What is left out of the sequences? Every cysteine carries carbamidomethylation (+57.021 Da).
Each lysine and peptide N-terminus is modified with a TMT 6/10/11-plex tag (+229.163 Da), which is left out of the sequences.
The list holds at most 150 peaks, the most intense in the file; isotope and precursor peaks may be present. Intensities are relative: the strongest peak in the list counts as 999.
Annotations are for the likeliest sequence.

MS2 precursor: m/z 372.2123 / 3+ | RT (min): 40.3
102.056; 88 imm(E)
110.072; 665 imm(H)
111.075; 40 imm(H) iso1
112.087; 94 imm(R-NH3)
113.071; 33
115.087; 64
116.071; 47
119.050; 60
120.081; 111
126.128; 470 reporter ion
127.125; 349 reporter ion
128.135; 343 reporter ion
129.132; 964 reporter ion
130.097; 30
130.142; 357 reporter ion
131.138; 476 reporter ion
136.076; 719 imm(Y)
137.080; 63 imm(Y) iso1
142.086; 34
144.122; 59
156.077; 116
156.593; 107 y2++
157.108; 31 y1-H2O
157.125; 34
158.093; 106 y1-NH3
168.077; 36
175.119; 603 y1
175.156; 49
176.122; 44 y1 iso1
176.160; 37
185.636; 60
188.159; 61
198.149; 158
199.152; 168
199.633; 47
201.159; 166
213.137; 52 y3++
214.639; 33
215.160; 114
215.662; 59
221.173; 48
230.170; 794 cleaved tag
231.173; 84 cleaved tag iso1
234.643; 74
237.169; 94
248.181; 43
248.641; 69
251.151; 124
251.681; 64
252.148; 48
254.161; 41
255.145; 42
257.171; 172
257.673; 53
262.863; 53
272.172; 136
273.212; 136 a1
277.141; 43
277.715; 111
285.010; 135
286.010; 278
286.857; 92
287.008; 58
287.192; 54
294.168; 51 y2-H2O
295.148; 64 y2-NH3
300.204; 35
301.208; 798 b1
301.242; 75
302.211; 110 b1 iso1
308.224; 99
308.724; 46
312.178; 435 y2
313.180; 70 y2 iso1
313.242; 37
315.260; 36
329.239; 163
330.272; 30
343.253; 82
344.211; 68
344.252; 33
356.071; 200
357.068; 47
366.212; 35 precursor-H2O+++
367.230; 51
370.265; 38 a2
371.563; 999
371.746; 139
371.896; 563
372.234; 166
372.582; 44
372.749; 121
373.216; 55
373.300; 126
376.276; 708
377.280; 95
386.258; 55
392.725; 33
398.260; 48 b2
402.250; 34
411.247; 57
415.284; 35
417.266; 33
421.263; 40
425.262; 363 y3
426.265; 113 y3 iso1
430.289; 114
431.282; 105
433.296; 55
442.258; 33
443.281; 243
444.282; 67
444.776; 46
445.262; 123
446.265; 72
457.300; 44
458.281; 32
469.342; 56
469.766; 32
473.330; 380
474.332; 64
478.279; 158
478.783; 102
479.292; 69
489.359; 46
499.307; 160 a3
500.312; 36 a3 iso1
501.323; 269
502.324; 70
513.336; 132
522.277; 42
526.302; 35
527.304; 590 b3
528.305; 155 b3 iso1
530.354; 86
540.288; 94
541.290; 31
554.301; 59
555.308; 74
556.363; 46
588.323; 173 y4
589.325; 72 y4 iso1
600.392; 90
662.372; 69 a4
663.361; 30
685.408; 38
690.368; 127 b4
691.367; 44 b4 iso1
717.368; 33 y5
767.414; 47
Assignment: APEYLHR (near certain)
Mods: only the fixed ones; Formula: C48[13C]4H80N13[15N]O13; Theoretical neutral mass: 1113.6134 Da; Error: +1.5 ppm; Matched intensity: 49%; Protein: Ras GTPase-activating protein-binding protein 2 (G3bp2, P97379); Protein positions: 26-32; Organism: Mus musculus; Observed mass: 1113.615 Da; Residues the ladder does not order: none

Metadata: The material is from Mus musculus. Conditions of this sample: material: bone marrow myeloid progenitor cells (Lineage- Sca1- Kit+); genotypes mixed: control (Elp3 floxed) and Elp3-deficient (Elp3 floxed vav-iCre), 3 each. The digesting enzyme was trypsin. Acquisition was done on Q Exactive.